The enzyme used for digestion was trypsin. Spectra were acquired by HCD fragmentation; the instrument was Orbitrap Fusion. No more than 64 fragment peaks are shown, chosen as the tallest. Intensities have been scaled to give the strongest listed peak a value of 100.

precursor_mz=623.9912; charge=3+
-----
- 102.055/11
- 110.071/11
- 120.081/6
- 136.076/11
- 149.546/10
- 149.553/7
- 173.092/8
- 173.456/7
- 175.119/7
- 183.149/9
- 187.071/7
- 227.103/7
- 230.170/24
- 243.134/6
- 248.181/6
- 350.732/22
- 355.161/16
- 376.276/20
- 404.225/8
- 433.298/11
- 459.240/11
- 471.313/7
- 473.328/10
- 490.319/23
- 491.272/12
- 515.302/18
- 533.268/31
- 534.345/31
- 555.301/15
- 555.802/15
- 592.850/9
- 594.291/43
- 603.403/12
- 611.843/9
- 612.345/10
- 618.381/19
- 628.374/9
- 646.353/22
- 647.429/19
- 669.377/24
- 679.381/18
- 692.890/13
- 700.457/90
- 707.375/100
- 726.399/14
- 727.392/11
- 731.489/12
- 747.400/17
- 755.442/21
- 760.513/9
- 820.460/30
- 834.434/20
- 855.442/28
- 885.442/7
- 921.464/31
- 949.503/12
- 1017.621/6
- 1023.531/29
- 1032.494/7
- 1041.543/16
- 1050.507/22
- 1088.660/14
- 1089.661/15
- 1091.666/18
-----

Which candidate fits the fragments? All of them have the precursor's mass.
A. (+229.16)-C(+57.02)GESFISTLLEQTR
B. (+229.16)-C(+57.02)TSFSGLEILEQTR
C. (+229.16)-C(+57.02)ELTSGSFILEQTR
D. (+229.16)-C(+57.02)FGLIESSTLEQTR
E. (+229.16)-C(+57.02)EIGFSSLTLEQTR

D

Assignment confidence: 0.99
Peaks accounted for: y1+ 175.119 | y3+ 404.225 | y4+ 533.268 | y5+ 646.353 | y6+ 747.400 | y7+ 834.434 | y8+ 921.464 | y9+ 1050.507 | b3+ 594.291 | b4+ 707.375 | b5+ 820.460 | b6+ 949.503 | y9-H2O+ 1032.494 | a4+ 679.381 | Imm-E 102.055 | Imm-F 120.081 | cleaved tag 230.170
Another precursor seems to contribute: (+229.16)-QLFHPEQLITGK(+229.16) (3+), giving y1+ 376.276 | y2+ 433.298 | b2+ 471.313 | y3+ 534.345 | b3+ 618.381 | y4+ 647.429 | b4+ 755.442 | y5+ 760.513 | y7+ 1017.621